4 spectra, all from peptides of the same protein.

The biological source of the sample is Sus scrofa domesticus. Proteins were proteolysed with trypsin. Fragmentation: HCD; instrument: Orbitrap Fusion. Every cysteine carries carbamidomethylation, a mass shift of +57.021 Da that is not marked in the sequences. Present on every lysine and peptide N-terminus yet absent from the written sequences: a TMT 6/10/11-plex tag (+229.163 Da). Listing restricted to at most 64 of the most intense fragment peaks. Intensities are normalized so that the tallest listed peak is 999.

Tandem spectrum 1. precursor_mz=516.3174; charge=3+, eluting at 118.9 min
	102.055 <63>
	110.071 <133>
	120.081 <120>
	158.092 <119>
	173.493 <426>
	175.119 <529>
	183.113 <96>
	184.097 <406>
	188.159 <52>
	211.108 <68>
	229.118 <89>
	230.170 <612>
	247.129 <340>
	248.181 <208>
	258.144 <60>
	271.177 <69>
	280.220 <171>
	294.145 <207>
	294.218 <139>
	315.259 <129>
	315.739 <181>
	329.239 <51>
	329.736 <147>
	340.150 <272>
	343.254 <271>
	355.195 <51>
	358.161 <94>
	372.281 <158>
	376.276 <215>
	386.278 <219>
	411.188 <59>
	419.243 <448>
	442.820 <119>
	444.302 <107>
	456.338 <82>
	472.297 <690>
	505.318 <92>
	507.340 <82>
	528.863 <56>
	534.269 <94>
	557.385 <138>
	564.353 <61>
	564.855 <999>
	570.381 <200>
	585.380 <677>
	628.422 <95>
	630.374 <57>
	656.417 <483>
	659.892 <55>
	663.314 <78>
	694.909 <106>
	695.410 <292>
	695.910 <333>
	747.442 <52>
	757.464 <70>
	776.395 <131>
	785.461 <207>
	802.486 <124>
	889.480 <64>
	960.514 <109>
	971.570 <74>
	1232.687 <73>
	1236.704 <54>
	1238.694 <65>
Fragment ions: {"y1+": 175.119, "y3+": 419.243, "y4+": 534.269, "y5+": 663.314, "y6+": 776.395, "y7+": 889.480, "y8+": 960.514, "b1++": 294.218, "b2++": 329.736, "b3++": 386.278, "b4++": 442.820, "b5++": 507.340, "b6++": 564.855, "b7++": 630.374, "y1-NH3+": 158.092, "y2-NH3+": 271.177, "int. LED-H2O": 340.150, "int. LED": 358.161, "imm(E)": 102.055, "cleaved tag": 230.170}
Peptide call: KAILEDMLR [99%]

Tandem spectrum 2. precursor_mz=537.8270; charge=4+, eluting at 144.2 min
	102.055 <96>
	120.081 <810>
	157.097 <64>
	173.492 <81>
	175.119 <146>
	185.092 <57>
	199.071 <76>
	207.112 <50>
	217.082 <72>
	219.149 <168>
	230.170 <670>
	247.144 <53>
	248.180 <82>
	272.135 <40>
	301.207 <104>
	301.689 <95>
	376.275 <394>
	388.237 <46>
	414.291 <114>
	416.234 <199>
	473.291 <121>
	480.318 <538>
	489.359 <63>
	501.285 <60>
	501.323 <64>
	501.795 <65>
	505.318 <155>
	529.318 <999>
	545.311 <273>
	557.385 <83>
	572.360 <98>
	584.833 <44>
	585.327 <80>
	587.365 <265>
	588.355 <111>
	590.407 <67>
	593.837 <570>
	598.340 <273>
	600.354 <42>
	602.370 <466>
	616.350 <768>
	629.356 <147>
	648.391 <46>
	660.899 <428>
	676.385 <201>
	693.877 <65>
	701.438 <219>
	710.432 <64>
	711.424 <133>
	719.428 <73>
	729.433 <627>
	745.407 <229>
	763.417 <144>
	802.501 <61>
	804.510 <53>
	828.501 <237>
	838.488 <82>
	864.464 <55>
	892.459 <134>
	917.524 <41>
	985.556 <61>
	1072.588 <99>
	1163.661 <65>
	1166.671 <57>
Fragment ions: {"y1+": 376.275, "y2+": 505.318, "y3+": 602.370, "y3++": 301.689, "y4++": 480.318, "y6++": 587.365, "y7++": 660.899, "y8++": 710.432, "b2+": 416.234, "b3+": 529.318, "b4+": 616.350, "b5+": 729.433, "b6+": 828.501, "b4-H2O+": 598.340, "b5-H2O+": 711.424, "a2+": 388.237, "a3+": 501.323, "a4+": 588.355, "a5+": 701.438, "int. VF-CO": 219.149, "int. VF": 247.144, "int. DK": 473.291, "int. VDK": 572.360, "int. FVDK": 719.428, "imm(E)": 102.055, "imm(F)": 120.081, "cleaved tag": 230.170}
Peptide call: GELSLVFVDKPEK [99%]

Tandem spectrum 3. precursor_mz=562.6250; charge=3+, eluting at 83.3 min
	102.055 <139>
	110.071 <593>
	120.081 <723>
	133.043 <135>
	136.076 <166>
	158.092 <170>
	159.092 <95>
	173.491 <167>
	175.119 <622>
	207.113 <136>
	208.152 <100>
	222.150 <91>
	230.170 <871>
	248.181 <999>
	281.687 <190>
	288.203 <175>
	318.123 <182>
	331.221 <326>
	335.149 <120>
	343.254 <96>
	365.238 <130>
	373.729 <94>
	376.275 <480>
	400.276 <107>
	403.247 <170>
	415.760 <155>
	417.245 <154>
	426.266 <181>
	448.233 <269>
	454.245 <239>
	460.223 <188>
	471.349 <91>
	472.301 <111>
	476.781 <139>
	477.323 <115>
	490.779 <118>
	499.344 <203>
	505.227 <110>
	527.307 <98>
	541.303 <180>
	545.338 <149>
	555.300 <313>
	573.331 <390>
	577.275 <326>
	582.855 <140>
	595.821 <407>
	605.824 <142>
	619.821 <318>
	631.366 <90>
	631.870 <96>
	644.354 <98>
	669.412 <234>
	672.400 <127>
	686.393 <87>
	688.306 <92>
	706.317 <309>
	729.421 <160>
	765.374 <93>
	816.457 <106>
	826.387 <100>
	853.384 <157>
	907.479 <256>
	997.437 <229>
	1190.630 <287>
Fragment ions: {"y1+": 175.119, "y2+": 335.149, "y3+": 448.233, "y4+": 577.275, "y5+": 706.317, "y6+": 853.384, "y8+": 997.437, "b2++": 222.150, "b5++": 373.729, "b6++": 417.245, "b7++": 490.779, "b8++": 555.300, "b9++": 619.821, "y1-NH3+": 158.092, "y2-NH3+": 318.123, "y5-H2O+": 688.306, "b2-NH3+": 426.266, "b3-NH3+": 573.331, "b4-NH3+": 672.400, "b5-NH3+": 729.421, "b6-NH3+": 816.457, "imm(E)": 102.055, "imm(F)": 120.081, "imm(C(cam))": 133.043, "cleaved tag": 230.170}
Peptide call: RGFVGSFEELCR [99%]

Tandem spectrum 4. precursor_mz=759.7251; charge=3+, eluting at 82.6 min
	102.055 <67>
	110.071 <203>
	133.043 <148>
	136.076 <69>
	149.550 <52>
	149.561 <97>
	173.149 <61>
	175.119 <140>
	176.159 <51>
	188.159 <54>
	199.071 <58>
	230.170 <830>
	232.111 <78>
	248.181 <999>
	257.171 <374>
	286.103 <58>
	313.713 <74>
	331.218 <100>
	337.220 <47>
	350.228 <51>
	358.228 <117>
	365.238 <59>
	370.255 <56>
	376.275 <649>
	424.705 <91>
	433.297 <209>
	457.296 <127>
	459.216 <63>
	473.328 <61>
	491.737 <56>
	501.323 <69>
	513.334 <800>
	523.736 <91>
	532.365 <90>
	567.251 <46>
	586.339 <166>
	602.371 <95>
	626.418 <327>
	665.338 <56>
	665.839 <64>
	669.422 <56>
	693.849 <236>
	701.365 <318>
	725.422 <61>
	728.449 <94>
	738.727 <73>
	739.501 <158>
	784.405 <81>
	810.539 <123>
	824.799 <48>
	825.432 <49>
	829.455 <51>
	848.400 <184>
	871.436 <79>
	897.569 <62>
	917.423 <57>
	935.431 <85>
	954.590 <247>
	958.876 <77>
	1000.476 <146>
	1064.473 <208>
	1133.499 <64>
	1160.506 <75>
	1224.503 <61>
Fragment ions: {"y1+": 376.275, "y2+": 513.334, "y2++": 257.171, "y3+": 626.418, "y3++": 313.713, "y4+": 739.501, "y4++": 370.255, "y5+": 810.539, "y6+": 897.569, "y7+": 954.590, "b1+": 358.228, "b2+": 457.296, "b3+": 586.339, "b4+": 701.365, "b5+": 848.400, "b6+": 935.431, "b7+": 1064.473, "b8+": 1224.503, "b5-CH4SO+": 784.405, "b6-CH4SO+": 871.436, "b6-H2O+": 917.423, "b7-CH4SO+": 1000.476, "b8-CH4SO+": 1160.506, "imm(E)": 102.055, "imm(H)": 110.071, "imm(C(cam))": 133.043, "cleaved tag": 230.170}
Peptide call: QVEDM(+15.99)SECVGSALIHK [99%]

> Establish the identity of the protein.
Long-chain-fatty-acid--CoA ligase (ACSL1, A0A0B8S0C6).

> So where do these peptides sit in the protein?
QVEDMSECVGSALIHK (126-141), GELSLVFVDKPEK (194-206), RGFVGSFEELCR (616-627), KAILEDMLR (633-641).

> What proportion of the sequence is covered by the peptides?
Of the 699 residues in the protein, the peptides cover 50, or 7%.